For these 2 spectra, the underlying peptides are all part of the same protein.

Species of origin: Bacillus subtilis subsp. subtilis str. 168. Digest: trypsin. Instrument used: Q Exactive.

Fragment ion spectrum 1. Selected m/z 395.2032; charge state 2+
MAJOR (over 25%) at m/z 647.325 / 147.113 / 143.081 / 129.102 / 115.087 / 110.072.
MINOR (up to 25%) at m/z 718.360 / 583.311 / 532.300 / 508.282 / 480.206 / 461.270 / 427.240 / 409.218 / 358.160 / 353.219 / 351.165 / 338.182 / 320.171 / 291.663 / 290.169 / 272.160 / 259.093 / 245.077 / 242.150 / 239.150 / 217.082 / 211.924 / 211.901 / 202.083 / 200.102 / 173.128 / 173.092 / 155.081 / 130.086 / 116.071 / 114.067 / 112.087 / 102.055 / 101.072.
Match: AADELE(+14.02)K
Confidence: fairly high
Peak identities:
147.113 → y1+
290.169 → y2+
532.300 → y4+
647.325 → y5+
718.360 → y6+
143.081 → b2+
129.102 → y1-H2O+
130.086 → y1-NH3+
272.160 → y2-H2O+
115.087 → a2+
217.082 → internal-DE-CO
245.077 → internal-DE
358.160 → internal-DEL
102.055 → immonium E

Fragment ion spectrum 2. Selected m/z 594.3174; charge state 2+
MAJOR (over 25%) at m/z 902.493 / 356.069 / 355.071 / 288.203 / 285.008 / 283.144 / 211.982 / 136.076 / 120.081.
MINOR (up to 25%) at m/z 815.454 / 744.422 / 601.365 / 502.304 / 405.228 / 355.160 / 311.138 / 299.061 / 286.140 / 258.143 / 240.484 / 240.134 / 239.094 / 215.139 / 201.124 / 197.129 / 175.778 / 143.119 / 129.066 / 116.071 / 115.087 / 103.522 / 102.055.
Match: DGISAE(+14.02)VVDLR
Confidence: fairly high
Peak identities:
288.203 → y2+
502.304 → y4+
601.365 → y5+
744.422 → y6+
815.454 → y7+
902.493 → y8+
286.140 → b3+
355.160 → b4-H2O+
258.143 → a3+

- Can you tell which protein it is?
  Pyruvate dehydrogenase E1 component subunit beta (pdhB, P21882).

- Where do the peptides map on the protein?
  AADELEK (220-226), DGISAEVVDLR (227-237).

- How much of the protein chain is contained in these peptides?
  They cover 18 of 325 residues (6%).